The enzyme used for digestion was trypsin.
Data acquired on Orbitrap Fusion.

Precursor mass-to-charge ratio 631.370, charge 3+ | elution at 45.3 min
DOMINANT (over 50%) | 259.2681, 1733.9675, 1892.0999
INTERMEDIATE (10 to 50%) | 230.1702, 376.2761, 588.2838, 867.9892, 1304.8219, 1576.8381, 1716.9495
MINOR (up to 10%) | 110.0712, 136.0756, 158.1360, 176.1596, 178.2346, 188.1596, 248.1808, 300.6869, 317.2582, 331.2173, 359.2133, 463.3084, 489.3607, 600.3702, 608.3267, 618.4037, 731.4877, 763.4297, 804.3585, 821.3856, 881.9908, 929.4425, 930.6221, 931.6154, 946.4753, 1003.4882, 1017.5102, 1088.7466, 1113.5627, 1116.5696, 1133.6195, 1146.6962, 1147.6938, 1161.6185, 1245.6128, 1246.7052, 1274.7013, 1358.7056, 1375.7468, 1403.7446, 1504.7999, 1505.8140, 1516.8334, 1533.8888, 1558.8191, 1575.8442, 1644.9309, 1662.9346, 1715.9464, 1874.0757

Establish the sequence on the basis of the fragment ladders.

Precursor m/z 631.370 at 3+ works out to 1891.088 Da neutral mass.

Reading the y ions from the C-terminus, with water plus a proton (19.018) as the start:
y1 376.2761: +357.2583 = K(+229.16)
y2 489.3607: +113.0846 = L/I
y3 618.4037: +129.0430 = E
y4 731.4877: +113.0840 = L/I
y5 1088.7466: +357.2589 = K(+229.16)
y7 1304.8219: +216.0753 = a gap that could be D + T, or E + S
y9 1533.8888: +229.0669 = a gap that could be D + N
Mass difference, last y ion to MH+: 358.21 = E with the terminal +229.16

From a start of one proton (1.007), the b ions read from the N-terminal end:
b1 359.2133: +358.2060 = E with the terminal +229.16
b3 588.2838: +229.0705 = a gap that could be D + N
b5 804.3585: +216.0747 = a gap that could be D + T, or E + S
b6 1161.6185: +357.2600 = K(+229.16)
b7 1274.7013: +113.0828 = L/I
b8 1403.7446: +129.0433 = E
b9 1516.8334: +113.0888 = L/I
The last b ion falls 357.25 short of MH+ minus water, which corresponds to K(+229.16)

What the steps support is [+229.1629]-E(229.0705 Da)(216.0747 Da)K[+229.1629]LELK[+229.1629]; they leave the rest open. L stands for leucine or isoleucine, which have the same mass.

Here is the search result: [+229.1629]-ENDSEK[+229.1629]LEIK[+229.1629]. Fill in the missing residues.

Gap 229.0705 -> ND (229.070)
Gap 216.0747 -> SE (216.075)
Total: 1891.087 Da calculated, 1891.088 Da from the precursor.

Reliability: secure
Peak assignments: 1892.0999: precursor; 230.1702: tag ion; 1304.8219: y(7); 588.2838: b(3); 376.2761: y(1); 1403.7446: b(8); 1533.8888: y(9); 489.3607: y(2); 1516.8334: b(9); 1161.6185: b(6); 618.4037: y(3); 1088.7466: y(5); 1375.7468: a(8); 804.3585: b(5); 731.4877: y(4); 1274.7013: b(7); 359.2133: b(1); 1246.7052: a(7); 1133.6195: a(6); 331.2173: a(1)